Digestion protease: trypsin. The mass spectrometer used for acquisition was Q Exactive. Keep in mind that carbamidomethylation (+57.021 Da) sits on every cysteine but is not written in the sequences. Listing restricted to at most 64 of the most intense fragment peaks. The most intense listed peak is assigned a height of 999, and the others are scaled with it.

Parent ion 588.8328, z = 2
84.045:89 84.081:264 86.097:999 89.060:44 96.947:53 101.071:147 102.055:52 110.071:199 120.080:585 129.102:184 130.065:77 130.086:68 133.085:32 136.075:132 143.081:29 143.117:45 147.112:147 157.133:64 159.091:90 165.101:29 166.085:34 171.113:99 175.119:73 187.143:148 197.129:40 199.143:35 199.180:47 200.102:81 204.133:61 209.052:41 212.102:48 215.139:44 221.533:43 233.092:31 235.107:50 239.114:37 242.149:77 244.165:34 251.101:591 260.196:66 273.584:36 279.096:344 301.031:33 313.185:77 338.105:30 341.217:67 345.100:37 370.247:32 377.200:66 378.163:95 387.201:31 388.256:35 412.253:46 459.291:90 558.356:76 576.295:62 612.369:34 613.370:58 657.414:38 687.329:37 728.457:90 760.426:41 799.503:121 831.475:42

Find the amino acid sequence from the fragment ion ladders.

Taking the precursor at m/z 588.8328 with its charge of 2+, we get a neutral mass of 1175.651 Da.

Start at 19.018 (water plus a proton) and follow the y series from the C-terminus:
y1 147.112: +128.094 = K
y2 260.196: +113.084 = L/I
y3 388.256: +128.060 = Q
y4 459.291: +71.035 = A
y5 558.356: +99.065 = V
y7 728.457: +170.101 = a gap (could be A + V, or G + L/I, in either order)
y8 799.503: +71.046 = A
Step from the final y ion to the whole peptide (MH+): 377.16 = a stretch of undetermined residues

b series, N-terminal end first, starting from the mass of a proton (1.007):
b2 279.096: +278.089 = a gap (could be D + Y, or M + M(+15.99), in either order)
b3 378.163: +99.067 = V

Together the steps give <278.089>VA<170.101>VAQLK, with each open stretch written as its mass. Each L may be isoleucine.

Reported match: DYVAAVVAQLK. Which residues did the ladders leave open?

278.089: DY, 278.090 by calculation
170.101: AV, 170.106 by calculation
The whole peptide comes to 1175.655 Da, against 1175.651 measured.

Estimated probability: 99%
Labelled peaks:
ion	m/z
y(1) +K	147.112
y(2) +L	260.196
y(3) +Q	388.256
y(4) +A	459.291
y(5) +V	558.356
y(7) +AV	728.457
y(8) +A	799.503
b(2) +DY	279.096
b(3) +V	378.163
y(1)-H2O	129.102
y(1)-NH3	130.086
a(2)	251.101
int AA	143.081
int VA-CO	143.117
int VA	171.113
int VV	199.143
int AQ	200.102
int QL	242.149
int AQL	313.185
int VAAV	341.217
int VAQL	412.253
imm Q-NH3	84.045
imm K-NH3	84.081
imm L/I	86.097
imm Q	101.071
imm Y	136.075